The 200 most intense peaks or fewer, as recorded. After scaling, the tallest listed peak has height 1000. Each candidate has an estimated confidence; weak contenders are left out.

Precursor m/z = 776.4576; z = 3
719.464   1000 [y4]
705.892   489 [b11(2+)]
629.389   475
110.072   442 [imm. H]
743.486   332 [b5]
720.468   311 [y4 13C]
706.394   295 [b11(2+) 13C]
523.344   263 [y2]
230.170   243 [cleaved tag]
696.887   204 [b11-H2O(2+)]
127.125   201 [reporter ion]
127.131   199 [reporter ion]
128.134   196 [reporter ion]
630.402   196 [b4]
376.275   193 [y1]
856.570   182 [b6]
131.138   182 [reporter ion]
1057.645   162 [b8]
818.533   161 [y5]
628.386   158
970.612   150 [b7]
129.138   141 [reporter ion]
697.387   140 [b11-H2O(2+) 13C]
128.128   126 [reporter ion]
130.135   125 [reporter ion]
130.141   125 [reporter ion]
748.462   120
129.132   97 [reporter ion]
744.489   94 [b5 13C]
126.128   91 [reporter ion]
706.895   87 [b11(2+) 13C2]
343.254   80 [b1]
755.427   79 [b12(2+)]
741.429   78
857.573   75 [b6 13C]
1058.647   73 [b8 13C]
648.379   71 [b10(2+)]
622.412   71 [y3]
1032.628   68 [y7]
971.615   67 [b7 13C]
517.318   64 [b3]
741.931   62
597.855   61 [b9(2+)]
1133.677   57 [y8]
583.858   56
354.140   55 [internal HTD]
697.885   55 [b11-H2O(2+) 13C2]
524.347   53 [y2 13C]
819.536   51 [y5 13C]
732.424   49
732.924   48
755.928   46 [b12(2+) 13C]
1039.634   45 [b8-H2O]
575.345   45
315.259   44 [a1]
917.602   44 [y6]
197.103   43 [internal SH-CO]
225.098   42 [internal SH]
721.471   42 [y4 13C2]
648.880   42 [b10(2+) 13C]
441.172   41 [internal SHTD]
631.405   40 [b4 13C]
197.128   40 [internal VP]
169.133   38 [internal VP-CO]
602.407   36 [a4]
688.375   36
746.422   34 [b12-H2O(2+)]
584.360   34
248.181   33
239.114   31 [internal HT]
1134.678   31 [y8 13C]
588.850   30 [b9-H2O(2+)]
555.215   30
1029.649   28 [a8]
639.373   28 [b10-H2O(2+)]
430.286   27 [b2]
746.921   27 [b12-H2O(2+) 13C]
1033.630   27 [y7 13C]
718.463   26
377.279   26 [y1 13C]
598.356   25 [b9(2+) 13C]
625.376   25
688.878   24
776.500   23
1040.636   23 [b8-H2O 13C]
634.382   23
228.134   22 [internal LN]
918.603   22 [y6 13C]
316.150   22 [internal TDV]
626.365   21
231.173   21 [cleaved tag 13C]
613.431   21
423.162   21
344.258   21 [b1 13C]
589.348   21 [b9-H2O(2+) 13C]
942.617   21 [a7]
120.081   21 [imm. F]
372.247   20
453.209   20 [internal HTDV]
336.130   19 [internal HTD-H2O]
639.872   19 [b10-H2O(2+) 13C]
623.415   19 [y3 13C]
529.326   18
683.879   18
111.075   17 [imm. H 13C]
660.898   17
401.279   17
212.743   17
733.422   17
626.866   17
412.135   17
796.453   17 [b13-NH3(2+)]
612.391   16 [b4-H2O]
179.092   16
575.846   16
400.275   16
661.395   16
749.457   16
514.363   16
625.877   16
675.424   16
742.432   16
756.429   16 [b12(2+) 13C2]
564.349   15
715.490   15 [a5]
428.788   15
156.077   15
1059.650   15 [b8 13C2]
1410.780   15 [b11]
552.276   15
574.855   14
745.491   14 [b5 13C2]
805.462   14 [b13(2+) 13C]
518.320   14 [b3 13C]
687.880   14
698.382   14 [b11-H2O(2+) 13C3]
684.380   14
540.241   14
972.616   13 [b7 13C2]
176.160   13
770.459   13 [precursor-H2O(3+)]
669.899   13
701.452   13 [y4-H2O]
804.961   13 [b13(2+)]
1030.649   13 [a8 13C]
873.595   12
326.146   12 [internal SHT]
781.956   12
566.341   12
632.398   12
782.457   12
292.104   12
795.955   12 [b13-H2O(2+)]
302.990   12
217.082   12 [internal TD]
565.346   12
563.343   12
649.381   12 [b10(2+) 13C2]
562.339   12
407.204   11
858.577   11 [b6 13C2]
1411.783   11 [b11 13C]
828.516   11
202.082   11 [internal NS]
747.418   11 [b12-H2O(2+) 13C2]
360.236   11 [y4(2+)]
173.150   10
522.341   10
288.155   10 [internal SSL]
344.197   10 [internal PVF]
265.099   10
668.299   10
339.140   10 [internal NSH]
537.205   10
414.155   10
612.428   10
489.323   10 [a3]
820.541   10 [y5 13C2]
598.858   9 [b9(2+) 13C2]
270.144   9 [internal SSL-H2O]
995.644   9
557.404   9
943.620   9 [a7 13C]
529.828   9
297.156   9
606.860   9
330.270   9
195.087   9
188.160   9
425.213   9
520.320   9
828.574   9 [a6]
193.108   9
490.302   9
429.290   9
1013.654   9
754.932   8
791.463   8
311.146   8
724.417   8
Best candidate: [TMT6plex]-LSSLLLNSHTDVVPVFK[TMT6plex] [99%]
Modified residues: a TMT 6/10/11-plex tag on the N-terminus and a TMT 6/10/11-plex tag on K17 | Calculated monoisotopic mass: 2326.3666 Da | Precursor error: -6.7 ppm | Backbone bonds with an ion: 16 of 16 | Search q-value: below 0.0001 | From protein: N-acyl-aliphatic-L-amino acid amidohydrolase (ACY1, F6R8T8) | Precursor neutral mass: 2326.351 Da | Order not fixed by the main ion series: none

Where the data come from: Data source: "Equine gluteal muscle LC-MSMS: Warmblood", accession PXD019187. Sample from Equus caballus. The sample: strain: Warmblood; material: gluteus medius muscle; mixed groups: myofibrillar myopathy and control horses in one TMT10 set; extract: RIPA buffer protein extract, tryptic peptides. Peptides were produced with trypsin as the protease. Spectra from Q Exactive HF.